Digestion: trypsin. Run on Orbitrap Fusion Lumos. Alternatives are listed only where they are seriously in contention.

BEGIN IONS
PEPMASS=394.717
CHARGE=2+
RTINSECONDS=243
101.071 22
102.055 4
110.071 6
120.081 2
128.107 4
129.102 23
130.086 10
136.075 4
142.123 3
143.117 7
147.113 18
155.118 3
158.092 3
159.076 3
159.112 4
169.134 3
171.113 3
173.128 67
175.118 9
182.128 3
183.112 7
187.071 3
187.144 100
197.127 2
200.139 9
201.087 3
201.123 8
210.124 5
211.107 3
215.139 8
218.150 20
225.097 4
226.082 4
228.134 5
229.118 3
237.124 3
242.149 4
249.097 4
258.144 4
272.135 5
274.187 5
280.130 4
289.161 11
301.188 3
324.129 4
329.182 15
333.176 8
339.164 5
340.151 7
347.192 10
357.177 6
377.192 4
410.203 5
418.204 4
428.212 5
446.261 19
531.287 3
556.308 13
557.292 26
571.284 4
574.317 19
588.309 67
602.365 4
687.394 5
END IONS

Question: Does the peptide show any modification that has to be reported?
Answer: The answer is no.

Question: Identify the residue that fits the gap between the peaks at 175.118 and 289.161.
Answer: Observed 114.043, residue mass 114.043, matched to asparagine (N).

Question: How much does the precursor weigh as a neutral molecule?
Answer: 787.419 Da, from (m/z − 1.00728) × 2.

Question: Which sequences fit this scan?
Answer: TVGLENR
Confidence: 95%

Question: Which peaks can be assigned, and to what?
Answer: 588.31 = y5, 173.13 = a2, 289.16 = y2, 175.12 = y1, 201.12 = b2, 183.11 = b2-H2O, 357.18 = internal LEN, 339.16 = internal LEN-H2O, 272.14 = y2-NH3, 102.06 = imm E, 571.28 = y5-NH3, 258.14 = b3, 418.20 = y3, 531.29 = y4, 158.09 = y1-NH3

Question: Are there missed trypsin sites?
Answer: Count: 0.